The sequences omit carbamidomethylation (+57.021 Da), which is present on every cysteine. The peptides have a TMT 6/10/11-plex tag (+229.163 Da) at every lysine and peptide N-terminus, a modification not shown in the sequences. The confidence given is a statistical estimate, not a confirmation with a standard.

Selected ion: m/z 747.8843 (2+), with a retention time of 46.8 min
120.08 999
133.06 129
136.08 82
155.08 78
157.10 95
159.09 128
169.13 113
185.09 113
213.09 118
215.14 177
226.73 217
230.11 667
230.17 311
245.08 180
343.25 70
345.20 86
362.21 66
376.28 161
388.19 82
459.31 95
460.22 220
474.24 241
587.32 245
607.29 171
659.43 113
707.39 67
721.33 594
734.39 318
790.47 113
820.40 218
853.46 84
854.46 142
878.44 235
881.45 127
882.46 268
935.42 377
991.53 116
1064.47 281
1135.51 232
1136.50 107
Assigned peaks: 120.08: Imm-F; 230.11: y2+; 734.39: b4+; 230.17: tag ion; 587.32: b3+; 474.24: b2+; 133.06: y1+; 881.45: b5+; 213.09: y2-NH3+; 853.46: a5+
Best hit: EDIFFPSLSPN, confident, 98%
PTMs: only the fixed ones; Molecular formula: C67[13C]4H104N13[15N]O21; Backbone bonds with an ion: 6 of 10; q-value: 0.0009; Peptide ends: one end was not made by the enzyme; Residues whose order the peaks leave open: E1-D2, P6-S9

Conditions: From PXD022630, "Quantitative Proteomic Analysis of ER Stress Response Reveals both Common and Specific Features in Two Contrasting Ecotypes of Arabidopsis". Organism of origin: Arabidopsis thaliana. Sample details: material: whole seedlings. Digestion was done with trypsin. Instrument: Q Exactive (fragmentation by HCD).